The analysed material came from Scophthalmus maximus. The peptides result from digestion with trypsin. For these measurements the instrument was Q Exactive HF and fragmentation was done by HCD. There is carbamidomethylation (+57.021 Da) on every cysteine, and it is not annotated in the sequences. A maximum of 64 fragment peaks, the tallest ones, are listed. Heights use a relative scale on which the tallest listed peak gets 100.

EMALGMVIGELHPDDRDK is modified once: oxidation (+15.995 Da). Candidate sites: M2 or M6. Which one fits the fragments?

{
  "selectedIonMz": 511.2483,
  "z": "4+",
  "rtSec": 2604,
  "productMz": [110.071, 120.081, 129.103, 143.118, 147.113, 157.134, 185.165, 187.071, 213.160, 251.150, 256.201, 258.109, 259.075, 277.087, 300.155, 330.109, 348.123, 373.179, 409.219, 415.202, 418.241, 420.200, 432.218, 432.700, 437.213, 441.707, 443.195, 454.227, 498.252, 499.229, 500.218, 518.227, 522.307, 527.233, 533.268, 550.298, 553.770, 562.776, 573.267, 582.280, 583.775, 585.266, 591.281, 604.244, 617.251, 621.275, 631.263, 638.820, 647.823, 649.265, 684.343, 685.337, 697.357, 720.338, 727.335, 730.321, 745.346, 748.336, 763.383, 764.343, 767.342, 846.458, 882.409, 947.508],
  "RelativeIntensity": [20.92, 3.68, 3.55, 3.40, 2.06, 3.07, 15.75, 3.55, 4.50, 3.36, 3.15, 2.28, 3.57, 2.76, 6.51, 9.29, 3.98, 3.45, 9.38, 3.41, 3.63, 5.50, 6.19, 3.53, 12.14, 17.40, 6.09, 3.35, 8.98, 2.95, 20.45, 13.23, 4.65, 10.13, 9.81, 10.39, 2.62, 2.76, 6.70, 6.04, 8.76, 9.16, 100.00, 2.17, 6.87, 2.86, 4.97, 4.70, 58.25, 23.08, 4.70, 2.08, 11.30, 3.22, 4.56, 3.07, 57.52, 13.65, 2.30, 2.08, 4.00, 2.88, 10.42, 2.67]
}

The modification is on M2: EM[+15.9949]ALGMVIGELHPDDRDK. Judged by b2 at 277.087, b3 at 348.123 and b5 at 518.227, the fit is to M2 and not to M6.

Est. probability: 0.99
Fragment annotation: imm H (110.07); y1-18 (129.10); y1 (147.11); internal VI-28 (185.17); internal GE (187.07); internal VI (213.16); internal LH (251.15); b2-18 (259.08); b2 (277.09); internal IGE (300.16); b3-18 (330.11); b3 (348.12); y6^2 (373.18); y3 (418.24); y11^3 (432.22); y7-18^2 (432.70); internal GELH (437.21); y7^2 (441.71); b4-18 (443.20); b5-64 (454.23); y8^2 (498.25); b5-18 (500.22); b5 (518.23); y4 (533.27); y9-18^2 (553.77); y9^2 (562.78); y10-18^2 (582.28); y10^2 (591.28); a6 (621.28); b6-18 (631.26); y11-18^2 (638.82); y11^2 (647.82); b6 (649.27); b7-64 (684.34); y12^2 (697.36); a7 (720.34); y6-18 (727.34); b7-18 (730.32); y6 (745.35); b7 (748.34); y7 (882.41)